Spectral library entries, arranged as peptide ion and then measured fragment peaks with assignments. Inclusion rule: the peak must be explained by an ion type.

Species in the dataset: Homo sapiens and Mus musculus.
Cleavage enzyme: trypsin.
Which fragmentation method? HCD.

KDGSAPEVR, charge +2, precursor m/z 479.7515
101.108 [10] a1
102.055 [12] imm(E)
112.087 [11] imm(R-NH3)
158.092 [8] y1-NH3
175.119 [34] y1
226.119 [18] b2-H2O
227.103 [12] b2-NH3
244.130 [11] b2
274.187 [47] y2
284.122 [4] b3-NH3
471.239 [9] prec-NH3(2+)
483.256 [12] y4-NH3
500.283 [28] y4
571.318 [9] y5
658.349 [11] y6
685.317 [4] b7
715.374 [76] y7
813.380 [4] y8-NH3
830.401 [100] y8
Probability correct: 99%

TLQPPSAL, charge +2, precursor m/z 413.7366
101.071 [32] imm(Q)
132.102 [100] y1
185.129 [10] y2-H2O
187.144 [72] a2
203.139 [19] y2
215.139 [21] b2
238.119 [9] internal PSA-H2O
256.130 [8] internal PSA
264.134 [38] internal PPS-H2O
282.145 [38] internal PPS
325.187 [11] b3-H2O
343.197 [11] b3
353.182 [23] internal PPSA
387.224 [11] y4
440.252 [7] b4
484.277 [25] y5
594.326 [4] y6-H2O
677.361 [5] b7-H2O
695.370 [8] b7
Probability correct: 95%